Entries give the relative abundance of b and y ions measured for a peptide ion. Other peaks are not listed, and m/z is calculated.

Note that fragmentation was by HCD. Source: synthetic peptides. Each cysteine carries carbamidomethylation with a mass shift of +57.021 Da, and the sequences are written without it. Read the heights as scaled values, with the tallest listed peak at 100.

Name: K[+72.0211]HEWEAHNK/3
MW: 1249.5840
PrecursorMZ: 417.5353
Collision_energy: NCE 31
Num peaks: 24
131.081 3 y2 2+
147.113 68 y1
169.595 6 b2 2+
199.611 24 y3 2+
235.130 77 y4 2+
261.156 100 y2
299.651 14 y5 2+
327.156 12 b4 2+
338.182 98 b2
391.677 10 b5 2+
392.690 6 y6 2+
398.215 64 y3
427.196 8 b6 2+
457.212 7 y7 2+
467.225 58 b3
469.252 95 y4
525.741 28 y8 2+
552.747 27 b8 2+
598.294 41 y5
653.304 62 b4
782.347 43 b5
784.374 18 y6
853.384 46 b6
913.416 16 y7

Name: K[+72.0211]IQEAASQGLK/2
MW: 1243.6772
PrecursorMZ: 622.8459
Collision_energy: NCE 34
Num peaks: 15
147.113 22 y1
260.197 4 y2
302.177 4 y6 2+
314.207 36 b2
317.218 15 y3
442.266 17 b3
445.277 10 y4
532.309 30 y5
571.309 6 b4
603.346 23 y6
642.346 3 b5
674.383 42 y7
803.426 53 y8
931.484 100 y9
1044.568 22 y10

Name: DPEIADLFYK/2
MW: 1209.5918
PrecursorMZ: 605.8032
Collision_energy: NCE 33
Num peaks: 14
147.113 33 y1
213.087 63 b2
310.176 50 y2
342.130 100 b3
455.214 4 b4
457.245 33 y3
526.251 4 b5
548.290 10 y9 2+
570.329 32 y4
641.278 6 b6
685.356 28 y5
756.393 85 y6
869.477 52 y7
998.519 30 y8

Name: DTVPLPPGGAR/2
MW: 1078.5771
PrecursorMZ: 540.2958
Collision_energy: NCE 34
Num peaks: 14
175.119 10 y1
217.082 11 b2
229.130 4 y5 2+
277.656 72 y6 2+
316.150 2 b3
334.198 1 y7 2+
360.199 2 y4
382.724 5 y8 2+
413.203 2 b4
457.252 12 y5
554.305 60 y6
667.389 5 y7
764.441 100 y8
863.510 2 y9

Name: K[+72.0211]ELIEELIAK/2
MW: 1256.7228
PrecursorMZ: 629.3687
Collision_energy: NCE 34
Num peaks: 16
147.113 33 y1
218.150 46 y2
330.166 100 b2
331.234 35 y3
443.250 73 b3
444.318 21 y4
556.334 5 b4
573.361 21 y5
685.377 5 b5
702.403 51 y6
814.419 16 b6
815.487 52 y7
927.503 4 b7
928.571 97 y8
1040.587 4 b8
1057.614 43 y9

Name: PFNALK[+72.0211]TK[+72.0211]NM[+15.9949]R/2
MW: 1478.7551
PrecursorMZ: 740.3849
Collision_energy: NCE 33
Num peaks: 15
175.119 28 y1
245.128 78 b2
322.154 8 y2
359.171 100 b3
430.208 90 b4
436.197 20 y3
543.293 17 b5
636.313 20 y4
737.361 63 y5
743.409 8 b6
937.477 81 y6
1050.561 44 y7
1121.598 30 y8
1235.641 48 y9
1382.710 14 y10

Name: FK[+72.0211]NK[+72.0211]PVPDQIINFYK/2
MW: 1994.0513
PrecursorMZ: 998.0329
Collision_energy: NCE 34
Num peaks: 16
147.113 16 y1
310.176 20 y2
348.192 100 b2
457.245 12 y3
462.235 62 b3
571.287 39 y4
662.351 45 b4
667.361 4 y11 2+
684.372 25 y5
767.419 5 y12 2+
797.456 9 y6
858.472 6 b6
925.514 14 y7
1137.594 99 y9
1333.715 76 y11
1647.874 5 y13

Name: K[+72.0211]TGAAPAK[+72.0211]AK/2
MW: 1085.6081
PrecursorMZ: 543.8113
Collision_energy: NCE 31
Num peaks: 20
147.113 18 y1
218.150 7 y2
293.682 5 y5 2+
302.171 36 b2
359.193 13 b3
393.229 1 y8 2+
418.266 11 y3
430.230 13 b4
435.240 1 b8 2+
489.303 1 y4
501.267 4 b5
586.356 51 y5
598.320 2 b6
657.393 26 y6
669.357 3 b7
728.430 6 y7
785.452 100 y8
869.473 7 b8
886.499 34 y9
940.510 3 b9

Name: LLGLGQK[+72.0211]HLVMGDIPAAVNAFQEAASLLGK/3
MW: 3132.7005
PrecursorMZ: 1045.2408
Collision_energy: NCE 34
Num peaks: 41
147.113 10 y1
204.134 50 y2
227.175 28 b2
284.197 29 b3
317.218 41 y3
397.281 7 b4
430.302 17 y4
460.272 3 b8 2+
516.814 10 b9 2+
517.334 40 y5
566.348 10 b10 2+
588.372 30 y6
631.868 5 b11 2+
659.409 29 y7
709.886 5 y14 2+
717.892 43 b13 2+
745.404 5 y15 2+
774.434 7 b14 2+
782.477 7 b7
788.451 33 y8
793.930 14 y16 2+
858.479 3 b16 2+
893.998 4 b17 2+
916.510 32 y9
919.536 35 b8
1032.620 47 b9
1036.072 6 b20 2+
1063.578 69 y10
1131.688 71 b10
1134.615 39 y11
1248.658 77 y12
1262.729 29 b11
1319.750 7 b12
1347.727 27 y13
1418.764 21 y14
1434.777 100 b13
1489.801 13 y15
1547.861 79 b14
1586.854 48 y16
1715.951 4 b16
1786.988 4 b17

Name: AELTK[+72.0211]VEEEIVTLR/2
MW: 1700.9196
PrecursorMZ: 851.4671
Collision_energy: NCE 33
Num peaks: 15
175.119 21 y1
201.087 44 b2
288.203 8 y2
314.171 11 b3
389.251 17 y3
488.319 13 y4
601.403 16 y5
615.335 6 b5
714.403 5 b6
730.446 13 y6
859.488 29 y7
988.531 95 y8
1087.599 100 y9
1287.715 49 y10
1388.763 26 y11

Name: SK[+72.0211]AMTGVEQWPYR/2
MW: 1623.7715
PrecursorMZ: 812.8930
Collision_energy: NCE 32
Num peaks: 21
175.119 21 y1
288.155 82 b2
338.182 7 y2
359.193 100 b3
374.189 1 b7 2+
435.235 55 y3
490.233 4 b4
591.281 5 b5
621.314 22 y4
633.800 4 y10 2+
644.306 1 b11 2+
648.302 5 b6
749.373 16 y5
876.413 1 b8
878.416 28 y6
977.484 15 y7
1034.505 44 y8
1135.553 49 y9
1190.551 4 b10
1266.594 35 y10
1337.631 57 y11